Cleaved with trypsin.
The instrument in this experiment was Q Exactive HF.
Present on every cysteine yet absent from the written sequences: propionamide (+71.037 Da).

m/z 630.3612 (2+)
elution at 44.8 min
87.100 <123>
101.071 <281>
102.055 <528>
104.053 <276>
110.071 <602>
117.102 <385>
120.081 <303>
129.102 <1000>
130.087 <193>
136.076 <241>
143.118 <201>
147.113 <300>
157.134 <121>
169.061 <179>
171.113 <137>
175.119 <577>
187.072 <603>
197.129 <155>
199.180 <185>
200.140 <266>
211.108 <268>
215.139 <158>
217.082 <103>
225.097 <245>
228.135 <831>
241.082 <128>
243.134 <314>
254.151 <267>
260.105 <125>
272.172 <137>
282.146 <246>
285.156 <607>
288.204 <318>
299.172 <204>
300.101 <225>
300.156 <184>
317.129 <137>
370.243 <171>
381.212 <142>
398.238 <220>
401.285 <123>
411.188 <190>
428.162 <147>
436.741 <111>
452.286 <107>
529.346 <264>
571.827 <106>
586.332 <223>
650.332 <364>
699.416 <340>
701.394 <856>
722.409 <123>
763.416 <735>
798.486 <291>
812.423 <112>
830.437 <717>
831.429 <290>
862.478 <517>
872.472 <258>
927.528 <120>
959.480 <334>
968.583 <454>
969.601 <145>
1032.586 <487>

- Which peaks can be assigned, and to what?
  * 101.071 = Imm-Q
* 104.053 = Imm-M
* 175.119 = y(1)
* 200.140 = a(2)
* 211.108 = b(2)-NH3
* 228.135 = b(2)
* 285.156 = b(3)
* 288.204 = y(2)
* 299.172 = internal QGL
* 370.243 = a(4)
* 381.212 = b(4)-NH3
* 398.238 = b(4)
* 571.827 = y(10)-H2O++
* 586.332 = y(5)-CH4SO
* 650.332 = y(5)
* 699.416 = y(6)-CH4SO
* 763.416 = y(6)
* 798.486 = y(7)-CH4SO
* 862.478 = y(7)
* 968.583 = y(9)-CH4SO
* 1032.586 = y(9)

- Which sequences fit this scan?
  VQGLVISQM[Oxidation]LR
P(correct): 99%
Alternatives: n/a
Likely also present: EGLEEGDQILR/2 at m/z 629.82, with b(2) 187.072, b(3) 300.156, y(3) 401.285, y(4) 529.346, y(6) 701.394, y(7) 830.437, y(8) 959.480